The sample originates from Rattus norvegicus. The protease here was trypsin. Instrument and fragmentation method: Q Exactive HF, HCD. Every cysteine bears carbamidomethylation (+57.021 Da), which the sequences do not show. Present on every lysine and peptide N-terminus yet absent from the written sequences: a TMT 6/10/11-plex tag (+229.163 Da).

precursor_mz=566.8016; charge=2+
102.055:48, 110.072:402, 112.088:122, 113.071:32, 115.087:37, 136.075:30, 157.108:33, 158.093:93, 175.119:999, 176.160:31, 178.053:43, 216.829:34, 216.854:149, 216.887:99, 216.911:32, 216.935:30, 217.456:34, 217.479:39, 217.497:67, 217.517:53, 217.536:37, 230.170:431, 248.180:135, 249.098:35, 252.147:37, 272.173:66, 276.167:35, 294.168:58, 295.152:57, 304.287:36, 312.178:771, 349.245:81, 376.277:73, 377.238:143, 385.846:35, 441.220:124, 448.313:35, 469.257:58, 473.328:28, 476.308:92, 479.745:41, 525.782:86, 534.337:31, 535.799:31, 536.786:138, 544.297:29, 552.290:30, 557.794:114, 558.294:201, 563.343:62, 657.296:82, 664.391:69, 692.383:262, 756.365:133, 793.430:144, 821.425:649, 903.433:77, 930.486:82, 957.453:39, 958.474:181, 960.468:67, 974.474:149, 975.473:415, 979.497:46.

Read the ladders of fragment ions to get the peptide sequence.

The precursor has m/z 566.8016 and charge 2+, which gives a neutral mass of 1131.589 Da.

Series: y; read from: C-terminus; start: water plus a proton (19.018):
y1 175.119: +156.101 = R
y2 312.178: +137.059 = H
y3 441.220: +129.042 = E
y5 657.296: +216.076 = a gap that could be D + T, or E + S
y6 756.365: +99.069 = V
What is left from the last y ion to MH+: 376.23 = F with the terminal +229.16

b ladder (N-terminus first), start = proton (1.007):
b1 377.238: +376.231 = F with the terminal +229.16
b2 476.308: +99.070 = V
b3 563.343: +87.035 = S
b4 692.383: +129.040 = E
b5 821.425: +129.042 = E
Taking water and the last b ion from MH+ leaves 293.16 = a gap that could be H + R

The peptide comes out as FVSEEHR, calculated mass 1131.588 Da.

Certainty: 98%
Peaks accounted for: 102.055 is Imm-E, 110.072 is Imm-H, 112.088 is Imm-R-NH3, 157.108 is y1-H2O+, 158.093 is y1-NH3+, 175.119 is y1+, 230.170 is cleaved tag, 294.168 is y2-H2O+, 295.152 is y2-NH3+, 312.178 is y2+, 349.245 is a1+, 377.238 is b1+, 441.220 is y3+, 448.313 is a2+, 476.308 is b2+, 479.745 is b6++, 557.794 is precursor-H2O++, 558.294 is precursor-NH3++, 563.343 is b3+, 657.296 is y5+, 664.391 is a4+, 692.383 is b4+, 756.365 is y6+, 793.430 is a5+, 821.425 is b5+